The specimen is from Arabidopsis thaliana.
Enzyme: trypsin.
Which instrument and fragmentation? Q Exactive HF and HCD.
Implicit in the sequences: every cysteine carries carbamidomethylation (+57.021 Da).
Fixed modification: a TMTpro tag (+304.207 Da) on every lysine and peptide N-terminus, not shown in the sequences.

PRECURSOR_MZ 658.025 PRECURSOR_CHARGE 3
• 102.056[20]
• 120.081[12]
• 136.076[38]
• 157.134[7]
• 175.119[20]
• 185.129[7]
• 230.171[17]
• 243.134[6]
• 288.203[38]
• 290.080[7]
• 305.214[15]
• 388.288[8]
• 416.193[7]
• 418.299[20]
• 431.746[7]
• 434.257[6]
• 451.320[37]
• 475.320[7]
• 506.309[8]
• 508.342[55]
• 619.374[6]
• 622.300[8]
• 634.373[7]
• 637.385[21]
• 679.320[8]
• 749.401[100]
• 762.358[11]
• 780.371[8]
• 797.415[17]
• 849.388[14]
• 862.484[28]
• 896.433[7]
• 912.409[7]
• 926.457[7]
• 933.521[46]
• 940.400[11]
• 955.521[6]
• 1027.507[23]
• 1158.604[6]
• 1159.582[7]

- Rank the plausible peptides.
  ISEDIALECEGK
Estimated confidence: 99%

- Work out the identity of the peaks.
  451.320 (y1), 508.342 (y2), 637.385 (y3), 797.415 (y4), 926.457 (y5), 418.299 (b1), 634.373 (b3), 749.401 (b4), 862.484 (b5), 933.521 (b6), 619.374 (y3-18), 157.134 (internal IA-28), 185.129 (internal IA), 243.134 (internal LE), 290.080 (internal EC), 102.056 (immonium E), 305.214 (whole tag)